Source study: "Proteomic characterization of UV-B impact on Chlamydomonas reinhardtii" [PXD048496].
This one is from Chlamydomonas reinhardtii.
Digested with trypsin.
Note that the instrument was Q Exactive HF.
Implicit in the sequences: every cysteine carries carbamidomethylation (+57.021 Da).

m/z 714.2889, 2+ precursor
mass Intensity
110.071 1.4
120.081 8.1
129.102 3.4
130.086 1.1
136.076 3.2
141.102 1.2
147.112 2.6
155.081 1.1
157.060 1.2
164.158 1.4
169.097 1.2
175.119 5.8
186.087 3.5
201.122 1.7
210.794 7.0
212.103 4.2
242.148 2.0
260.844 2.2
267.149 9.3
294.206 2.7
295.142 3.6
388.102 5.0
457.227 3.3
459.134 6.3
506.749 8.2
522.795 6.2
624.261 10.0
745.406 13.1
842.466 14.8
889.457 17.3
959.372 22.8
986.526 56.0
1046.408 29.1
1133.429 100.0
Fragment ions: y1 175.119; y5 624.261; y8 959.372; y9 1046.408; y10 1133.429; b2 295.142; a2 267.149; Imm-F 120.081; Imm-Y 136.076
Candidates:
* FFSSGYDCSMAR (90%)
Precursor error: -0.9 ppm | Intensity explained: 53% | Backbone bonds with an ion: 5 of 11 | Taxon: Chlamydomonas reinhardtii | Neutral mass: 1426.563 Da